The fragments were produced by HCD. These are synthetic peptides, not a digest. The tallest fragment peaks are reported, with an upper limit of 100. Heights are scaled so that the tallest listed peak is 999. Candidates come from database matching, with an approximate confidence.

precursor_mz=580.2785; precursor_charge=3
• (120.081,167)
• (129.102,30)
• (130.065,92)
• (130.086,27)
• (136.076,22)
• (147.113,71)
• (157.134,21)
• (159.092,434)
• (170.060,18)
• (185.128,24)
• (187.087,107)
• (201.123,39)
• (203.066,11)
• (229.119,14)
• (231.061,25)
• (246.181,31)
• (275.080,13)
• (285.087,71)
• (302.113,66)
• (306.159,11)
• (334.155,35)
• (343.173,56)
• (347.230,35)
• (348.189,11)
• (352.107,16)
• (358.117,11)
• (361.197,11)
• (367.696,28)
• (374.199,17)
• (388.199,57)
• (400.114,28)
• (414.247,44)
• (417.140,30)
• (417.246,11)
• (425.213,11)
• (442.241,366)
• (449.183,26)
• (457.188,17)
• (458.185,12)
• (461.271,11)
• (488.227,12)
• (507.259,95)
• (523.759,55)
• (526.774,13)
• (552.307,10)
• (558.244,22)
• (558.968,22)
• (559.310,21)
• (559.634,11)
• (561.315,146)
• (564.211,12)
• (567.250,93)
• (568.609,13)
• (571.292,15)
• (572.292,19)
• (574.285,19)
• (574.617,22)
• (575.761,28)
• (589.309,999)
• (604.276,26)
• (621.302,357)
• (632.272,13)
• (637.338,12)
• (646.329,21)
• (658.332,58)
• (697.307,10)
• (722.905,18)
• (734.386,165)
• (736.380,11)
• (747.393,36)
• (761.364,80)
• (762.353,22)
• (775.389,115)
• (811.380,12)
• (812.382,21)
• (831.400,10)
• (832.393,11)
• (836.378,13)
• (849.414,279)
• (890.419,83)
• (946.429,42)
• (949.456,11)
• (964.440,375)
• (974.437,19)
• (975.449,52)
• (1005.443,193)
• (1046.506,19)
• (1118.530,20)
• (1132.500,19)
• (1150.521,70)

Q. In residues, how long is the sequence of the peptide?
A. It has 14 residues.

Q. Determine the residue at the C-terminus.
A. K = lysine.

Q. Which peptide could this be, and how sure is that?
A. RGEVFWDDLNC(+57.02)TVK
Probability correct: 0.99

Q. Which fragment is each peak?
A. 120.081 Imm-F; 129.102 y1-18; 130.086 y1-17; 147.113 y1; 159.092 Imm-W; 201.123 internal TV; 203.066 internal DD-28; 229.119 internal EV; 231.061 internal DD; 246.181 y2; 275.080 internal NC(+57.02); 302.113 internal WD; 306.159 internal FW-28; 334.155 internal FW; 343.173 b3; 347.230 y3; 367.696 y6(2+); 388.199 b6(2+); 414.247 a4; 417.140 internal WDD; 425.213 y7(2+); 442.241 b4; 449.183 internal FWD; 458.185 internal DDLN; 507.259 y4; 561.315 a5; 564.211 internal FWDD; 567.250 y9-17(2+); 575.761 y9(2+); 589.309 b5; 604.276 y5-17; 621.302 y5; 734.386 y6; 747.393 a6; 775.389 b6; 831.400 y7-18; 832.393 y7-17; 849.414 y7; 890.419 b7; 946.429 y8-18; 964.440 y8; 1005.443 b8; 1118.530 b9; 1132.500 y9-18; 1150.521 y9